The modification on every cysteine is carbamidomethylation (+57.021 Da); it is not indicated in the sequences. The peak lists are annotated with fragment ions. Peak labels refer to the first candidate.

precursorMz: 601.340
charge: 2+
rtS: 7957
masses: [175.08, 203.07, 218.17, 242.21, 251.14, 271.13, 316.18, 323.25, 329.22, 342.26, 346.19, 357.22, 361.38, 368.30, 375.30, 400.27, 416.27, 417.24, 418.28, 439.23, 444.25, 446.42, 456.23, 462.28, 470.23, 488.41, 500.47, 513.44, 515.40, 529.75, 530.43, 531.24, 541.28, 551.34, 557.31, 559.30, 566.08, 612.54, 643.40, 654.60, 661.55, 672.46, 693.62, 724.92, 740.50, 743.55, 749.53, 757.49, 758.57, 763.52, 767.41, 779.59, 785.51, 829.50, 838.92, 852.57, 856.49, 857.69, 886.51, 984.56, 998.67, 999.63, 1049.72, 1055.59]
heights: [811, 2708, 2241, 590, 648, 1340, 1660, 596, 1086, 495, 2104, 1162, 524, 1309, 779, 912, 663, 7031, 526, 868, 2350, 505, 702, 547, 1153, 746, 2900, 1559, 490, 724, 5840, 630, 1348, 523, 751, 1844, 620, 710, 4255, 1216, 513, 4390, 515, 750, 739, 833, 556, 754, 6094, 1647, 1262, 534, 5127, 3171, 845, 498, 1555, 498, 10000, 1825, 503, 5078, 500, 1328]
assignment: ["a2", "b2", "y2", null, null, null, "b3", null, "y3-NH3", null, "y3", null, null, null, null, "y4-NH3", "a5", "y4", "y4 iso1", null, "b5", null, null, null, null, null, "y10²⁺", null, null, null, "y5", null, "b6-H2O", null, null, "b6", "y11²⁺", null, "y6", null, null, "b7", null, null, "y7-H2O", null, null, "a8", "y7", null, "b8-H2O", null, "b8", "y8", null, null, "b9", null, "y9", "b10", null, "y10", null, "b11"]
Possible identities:
- AMLGADILAQAK	99%
Modifications: none | Chemical formula: C52H92N14O16S | Calculated monoisotopic mass: 1200.6536 Da | Bonds covered: 11 of 11 | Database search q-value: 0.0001 | Precursor neutral mass: 1200.665 Da

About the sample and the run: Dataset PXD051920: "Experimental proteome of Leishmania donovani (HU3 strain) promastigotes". The sample was prepared from Leishmania donovani. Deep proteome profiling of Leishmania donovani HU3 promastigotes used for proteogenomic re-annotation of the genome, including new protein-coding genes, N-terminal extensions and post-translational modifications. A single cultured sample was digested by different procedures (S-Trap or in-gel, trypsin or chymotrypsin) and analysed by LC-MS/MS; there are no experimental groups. Conditions of this sample: strain: HU3; material: promastigote cells; time: mid-logarithmic growth phase; medium: RPMI with 10% fetal bovine serum and hemin. Proteins were subjected to digestion with trypsin. MS used: LTQ Orbitrap Velos. Expect fragment mass errors of up to 0.5 m/z.